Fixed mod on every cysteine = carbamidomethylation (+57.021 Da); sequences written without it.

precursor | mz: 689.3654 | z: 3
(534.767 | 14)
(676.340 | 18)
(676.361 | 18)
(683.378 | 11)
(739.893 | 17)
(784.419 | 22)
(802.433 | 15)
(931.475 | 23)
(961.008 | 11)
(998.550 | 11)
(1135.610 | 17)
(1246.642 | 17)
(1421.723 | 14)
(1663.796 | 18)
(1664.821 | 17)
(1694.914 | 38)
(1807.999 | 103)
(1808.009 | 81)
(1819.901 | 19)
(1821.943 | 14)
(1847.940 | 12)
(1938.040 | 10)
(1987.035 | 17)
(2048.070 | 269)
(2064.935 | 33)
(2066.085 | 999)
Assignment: EELGKNILTHEDVDAAIAK, strong
PTMs: none; Formula: C89H148N24O32; Calculated monoisotopic mass: 2065.0691 Da; Precursor error: +2.5 ppm; Bond coverage: 7 of 18; Protein match: Large ribosomal subunit protein bL21 (rplU, A0A3M7LDR0); Position in protein: 162-180; Order not fixed by the main ion series: G4-I7, L8-T9, D12-A15, A16-K19
Ion assignments:
2066.085 precursor
1807.999 y17
1694.914 y16
931.475 y9
784.419 b7
1664.821 b15
1135.610 b10
1246.642 b11-H2O
802.433 y8
534.767 y10 2+
998.550 b9

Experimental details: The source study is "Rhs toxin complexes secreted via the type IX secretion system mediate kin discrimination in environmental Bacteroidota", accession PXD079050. Sample organism: Chryseobacterium nematophagum. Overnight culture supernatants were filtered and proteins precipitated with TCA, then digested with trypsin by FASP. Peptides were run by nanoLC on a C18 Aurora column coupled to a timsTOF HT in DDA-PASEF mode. Experimental condition: material: culture supernatant (secreted proteins); genotype: wild type; time: overnight culture; extract: TCA precipitation. Protein digestion was performed with trypsin. Recorded on timsTOF HT.